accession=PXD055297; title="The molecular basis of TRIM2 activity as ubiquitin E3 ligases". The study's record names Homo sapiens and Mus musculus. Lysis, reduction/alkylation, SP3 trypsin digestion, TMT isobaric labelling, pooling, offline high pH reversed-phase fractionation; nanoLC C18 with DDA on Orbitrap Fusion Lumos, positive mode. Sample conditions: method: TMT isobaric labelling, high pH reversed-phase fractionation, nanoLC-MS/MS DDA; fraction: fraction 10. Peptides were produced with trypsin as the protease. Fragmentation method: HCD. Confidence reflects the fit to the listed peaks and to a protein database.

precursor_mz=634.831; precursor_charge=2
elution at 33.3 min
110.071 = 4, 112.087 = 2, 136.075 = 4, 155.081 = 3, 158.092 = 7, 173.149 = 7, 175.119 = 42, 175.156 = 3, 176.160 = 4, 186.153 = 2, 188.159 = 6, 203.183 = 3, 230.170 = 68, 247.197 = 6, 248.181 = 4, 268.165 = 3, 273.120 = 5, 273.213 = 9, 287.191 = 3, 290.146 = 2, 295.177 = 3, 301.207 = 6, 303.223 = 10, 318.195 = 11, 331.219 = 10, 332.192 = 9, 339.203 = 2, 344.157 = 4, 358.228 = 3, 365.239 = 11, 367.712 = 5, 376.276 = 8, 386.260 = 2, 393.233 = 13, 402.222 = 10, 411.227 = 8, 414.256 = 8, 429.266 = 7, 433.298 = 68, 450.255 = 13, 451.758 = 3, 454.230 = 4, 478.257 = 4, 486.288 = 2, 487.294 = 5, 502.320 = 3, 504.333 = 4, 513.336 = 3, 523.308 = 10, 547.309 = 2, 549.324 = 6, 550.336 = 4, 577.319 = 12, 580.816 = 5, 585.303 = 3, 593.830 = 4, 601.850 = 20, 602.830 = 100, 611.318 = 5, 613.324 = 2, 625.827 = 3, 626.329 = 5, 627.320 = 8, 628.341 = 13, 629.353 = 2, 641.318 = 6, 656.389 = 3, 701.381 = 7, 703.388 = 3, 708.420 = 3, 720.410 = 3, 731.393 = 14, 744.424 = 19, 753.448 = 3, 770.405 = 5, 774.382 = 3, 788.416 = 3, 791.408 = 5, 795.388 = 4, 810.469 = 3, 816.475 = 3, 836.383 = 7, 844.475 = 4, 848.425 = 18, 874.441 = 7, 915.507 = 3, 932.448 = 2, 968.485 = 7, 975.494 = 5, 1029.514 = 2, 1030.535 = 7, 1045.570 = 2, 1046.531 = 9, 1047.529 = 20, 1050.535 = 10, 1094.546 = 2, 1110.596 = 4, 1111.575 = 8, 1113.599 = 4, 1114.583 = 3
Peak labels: 175.119 is y1 +R, 290.146 is y2 +D, 628.341 is y6, 791.408 is y7 +Y, 331.219 is b1 +[TMT6plex]-T, 478.257 is b2 +M[Oxidation], 641.318 is b3 +Y, 795.388 is b5 +PG, 1094.546 is b8 +IAD, 158.092 is y1-NH3, 273.120 is y2-NH3, 344.157 is y3-NH3, 611.318 is y6-NH3, 774.382 is y7-NH3, 874.441 is y8-CH4SO, 414.256 is b2-CH4SO, 577.319 is b3-CH4SO, 731.393 is b5-CH4SO, 844.475 is b6-CH4SO, 303.223 is a1, 450.255 is a2, 613.324 is a3, 602.830 is precursor-CH4SO²⁺, 625.827 is precursor-H2O²⁺, 112.087 is immonium R-NH3, 136.075 is immonium Y, 230.170 is whole tag
Candidate sequences:
1. [TMT6plex]-TM[Oxidation]YPGIADR, 0.45
2. [TMT6plex]-TM[Oxidation]YPGLADR, 0.45
The sequence fits with Ile and with Leu.
Precursor neutral mass: 1267.647 Da